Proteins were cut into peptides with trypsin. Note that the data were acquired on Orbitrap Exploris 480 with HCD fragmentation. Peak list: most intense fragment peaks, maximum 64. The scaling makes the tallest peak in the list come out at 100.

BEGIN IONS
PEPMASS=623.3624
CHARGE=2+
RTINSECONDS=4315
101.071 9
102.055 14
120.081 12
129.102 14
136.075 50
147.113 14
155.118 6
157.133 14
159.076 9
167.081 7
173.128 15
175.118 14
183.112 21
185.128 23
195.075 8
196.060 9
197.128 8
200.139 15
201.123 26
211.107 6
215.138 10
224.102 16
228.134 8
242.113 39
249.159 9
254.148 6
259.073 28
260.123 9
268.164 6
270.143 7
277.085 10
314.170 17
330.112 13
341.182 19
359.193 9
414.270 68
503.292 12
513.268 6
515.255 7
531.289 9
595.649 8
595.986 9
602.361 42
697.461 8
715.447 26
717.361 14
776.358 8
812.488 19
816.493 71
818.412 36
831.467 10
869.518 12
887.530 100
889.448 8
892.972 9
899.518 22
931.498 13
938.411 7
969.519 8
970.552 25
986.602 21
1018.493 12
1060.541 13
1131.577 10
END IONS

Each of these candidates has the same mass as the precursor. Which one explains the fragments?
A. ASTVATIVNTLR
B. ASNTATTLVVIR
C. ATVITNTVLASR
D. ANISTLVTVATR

ASTVATIVNTLR, choice A. Matched b and y ions per candidate: 10 for A, 2 for B, 1 for C and 3 for D.

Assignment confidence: almost certain
Identified fragments: 887.530 (y8+) | 816.493 (y7+) | 602.361 (y5+) | 242.113 (b3-H2O+) | 715.447 (y6+) | 986.602 (y9+) | 341.182 (b4-H2O+) | 175.118 (y1+) | 503.292 (y4+) | 869.518 (y8-H2O+) | 359.193 (b4+) | 260.123 (b3+) | 159.076 (b2+) | 513.268 (b6-H2O+)
Apparently also in the isolation window: NIELNFPGDAR, 2+, precursor 623.31. Ions: 228.134 (b2+) | 515.255 (y5+) | 889.448 (y8+) | 1018.493 (y9+) | 1131.577 (y10+)